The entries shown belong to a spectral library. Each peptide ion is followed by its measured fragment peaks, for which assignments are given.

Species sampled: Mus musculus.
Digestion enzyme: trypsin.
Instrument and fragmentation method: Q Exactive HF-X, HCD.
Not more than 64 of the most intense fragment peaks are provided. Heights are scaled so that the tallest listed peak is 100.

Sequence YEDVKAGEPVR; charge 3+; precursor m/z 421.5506
productMz:91.055; rel:3.4,
productMz:110.072; rel:16.5,
productMz:129.102; rel:49.2,
productMz:136.076; rel:100.0; ion:imm. Y,
productMz:147.044; rel:7.5,
productMz:175.119; rel:7.7; ion:y1,
productMz:202.086; rel:3.3,
productMz:218.150; rel:3.9,
productMz:228.171; rel:3.6; ion:VK internal,
productMz:245.077; rel:6.1; ion:ED internal,
productMz:265.118; rel:17.6; ion:a2,
productMz:293.113; rel:4.9; ion:b2,
productMz:301.131; rel:2.2,
productMz:354.215; rel:2.6; ion:y3-17,
productMz:371.240; rel:12.9; ion:y3,
productMz:378.722; rel:10.2; ion:y7^2+,
productMz:408.141; rel:2.1; ion:b3,
productMz:414.237; rel:1.8; ion:DVKA internal,
productMz:428.255; rel:5.1; ion:y8^2+,
productMz:485.769; rel:3.6; ion:y9^2+,
productMz:522.256; rel:2.5,
productMz:525.271; rel:2.3,
productMz:541.284; rel:4.4; ion:y10-18^2+,
productMz:550.291; rel:4.9; ion:y10^2+,
productMz:557.304; rel:16.2; ion:y5,
productMz:628.341; rel:32.1; ion:y6,
productMz:756.436; rel:7.8; ion:y7,
productMz:906.437; rel:1.3
Confidence: 0.99